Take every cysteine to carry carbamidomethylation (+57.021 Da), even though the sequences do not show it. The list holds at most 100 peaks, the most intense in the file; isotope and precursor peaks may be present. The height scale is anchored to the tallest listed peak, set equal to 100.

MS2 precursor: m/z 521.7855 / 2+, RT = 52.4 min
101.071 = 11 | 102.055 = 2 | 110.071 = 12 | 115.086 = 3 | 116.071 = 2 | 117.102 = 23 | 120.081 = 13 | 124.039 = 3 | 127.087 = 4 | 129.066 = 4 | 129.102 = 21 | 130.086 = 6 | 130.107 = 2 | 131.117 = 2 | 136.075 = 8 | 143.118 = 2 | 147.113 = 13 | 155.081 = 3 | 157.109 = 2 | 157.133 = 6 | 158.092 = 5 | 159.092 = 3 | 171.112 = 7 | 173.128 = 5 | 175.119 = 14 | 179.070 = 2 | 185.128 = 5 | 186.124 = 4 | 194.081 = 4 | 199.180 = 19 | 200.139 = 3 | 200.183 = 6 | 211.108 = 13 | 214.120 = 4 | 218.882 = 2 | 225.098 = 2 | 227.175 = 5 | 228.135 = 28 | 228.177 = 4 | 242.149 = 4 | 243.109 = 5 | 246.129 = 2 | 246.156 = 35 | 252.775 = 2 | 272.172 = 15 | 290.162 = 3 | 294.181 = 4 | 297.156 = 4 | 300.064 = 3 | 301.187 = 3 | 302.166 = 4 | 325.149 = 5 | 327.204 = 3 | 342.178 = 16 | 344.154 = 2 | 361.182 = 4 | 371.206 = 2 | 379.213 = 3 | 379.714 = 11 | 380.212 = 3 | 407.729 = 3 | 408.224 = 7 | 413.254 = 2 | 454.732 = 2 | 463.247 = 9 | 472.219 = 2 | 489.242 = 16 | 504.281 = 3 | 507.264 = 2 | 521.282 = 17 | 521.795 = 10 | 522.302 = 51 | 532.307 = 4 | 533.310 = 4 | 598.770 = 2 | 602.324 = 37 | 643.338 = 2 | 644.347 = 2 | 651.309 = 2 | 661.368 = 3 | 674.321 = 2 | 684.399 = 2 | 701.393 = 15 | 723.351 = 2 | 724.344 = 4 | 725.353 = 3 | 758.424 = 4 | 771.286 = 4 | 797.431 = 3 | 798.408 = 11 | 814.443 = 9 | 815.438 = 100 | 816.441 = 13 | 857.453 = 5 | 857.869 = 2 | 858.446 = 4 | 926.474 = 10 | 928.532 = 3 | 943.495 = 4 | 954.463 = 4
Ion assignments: 175.119 = y1 +R | 246.156 = y2 +A | 361.182 = y3 +D | 489.242 = y4 +Q | 602.324 = y5 +L | 701.393 = y6 +V | 815.438 = y7 +N | 408.224 = y7^2+ | 943.495 = y8 +Q | 228.135 = b2 +VQ | 342.178 = b3 +N | 157.109 = y1-H2O | 158.092 = y1-NH3 | 344.154 = y3-NH3 | 472.219 = y4-NH3 | 797.431 = y7-H2O | 798.408 = y7-NH3 | 926.474 = y8-NH3 | 463.247 = y8-H2O^2+ | 211.108 = b2-NH3 | 325.149 = b3-NH3 | 200.139 = a2 | 186.124 = internal NV-CO | 214.120 = internal NV | 242.149 = internal LQ | 243.109 = internal QN | 327.204 = internal NVL | 101.071 = Imm-Q | 816.441 = y7 isotope
Top candidate: VQNVLQDAR
ID confidence: firm, 99%
Also possible: none
Mods: none
Molecular formula: C43H75N15O15
Calculated monoisotopic mass: 1041.5567 Da
Mass error: -0.2 ppm
Backbone bonds with an ion: 8 of 8
Source protein: Solute carrier family 25, member 53 (Slc25a53, A2AF28)
Neutral mass: 1041.556 Da
Residues whose order the peaks leave open: none

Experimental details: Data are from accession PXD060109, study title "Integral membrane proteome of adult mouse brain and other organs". The origin of the sample is Mus musculus. Conditions of this sample: genotype: wild type; material: spleen; extract: integral membrane fraction (carbonate-extracted); time: adult. Proteolysis: trypsin.